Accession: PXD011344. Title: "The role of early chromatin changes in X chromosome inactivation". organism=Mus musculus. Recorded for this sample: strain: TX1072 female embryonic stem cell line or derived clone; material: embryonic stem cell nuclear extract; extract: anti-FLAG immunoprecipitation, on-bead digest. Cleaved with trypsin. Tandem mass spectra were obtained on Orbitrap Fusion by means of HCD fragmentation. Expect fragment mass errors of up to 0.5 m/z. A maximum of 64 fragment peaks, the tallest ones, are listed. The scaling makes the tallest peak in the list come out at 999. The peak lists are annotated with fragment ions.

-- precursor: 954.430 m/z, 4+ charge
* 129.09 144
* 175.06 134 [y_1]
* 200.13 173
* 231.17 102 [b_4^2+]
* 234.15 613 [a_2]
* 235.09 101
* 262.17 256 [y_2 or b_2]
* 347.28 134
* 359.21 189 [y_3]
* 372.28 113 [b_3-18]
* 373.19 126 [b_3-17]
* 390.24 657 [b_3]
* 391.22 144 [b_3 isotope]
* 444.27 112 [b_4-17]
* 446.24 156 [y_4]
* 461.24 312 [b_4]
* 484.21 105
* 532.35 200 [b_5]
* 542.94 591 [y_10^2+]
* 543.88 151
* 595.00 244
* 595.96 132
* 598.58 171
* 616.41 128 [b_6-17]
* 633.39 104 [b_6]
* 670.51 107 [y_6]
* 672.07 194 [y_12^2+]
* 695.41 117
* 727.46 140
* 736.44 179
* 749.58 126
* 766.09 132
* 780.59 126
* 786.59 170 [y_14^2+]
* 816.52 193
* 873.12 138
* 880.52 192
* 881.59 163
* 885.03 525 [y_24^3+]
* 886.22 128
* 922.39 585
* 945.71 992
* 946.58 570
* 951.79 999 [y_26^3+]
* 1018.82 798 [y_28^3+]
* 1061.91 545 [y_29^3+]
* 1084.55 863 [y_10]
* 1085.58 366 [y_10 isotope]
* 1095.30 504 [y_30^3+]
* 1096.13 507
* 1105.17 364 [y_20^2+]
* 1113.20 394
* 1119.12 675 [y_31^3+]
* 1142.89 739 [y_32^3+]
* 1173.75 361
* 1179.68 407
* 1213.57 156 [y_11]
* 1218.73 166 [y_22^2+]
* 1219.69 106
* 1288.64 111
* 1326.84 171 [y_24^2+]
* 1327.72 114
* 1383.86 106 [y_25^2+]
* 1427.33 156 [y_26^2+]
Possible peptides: {"NFQAATESISNSENIHNGSLEQTEEPETSSHSPSR": "99%"}
Modifications: none
Elemental formula: C155H240N48O65
Calculated monoisotopic mass: 3813.6950 Da
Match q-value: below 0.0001
Observed mass: 3813.691 Da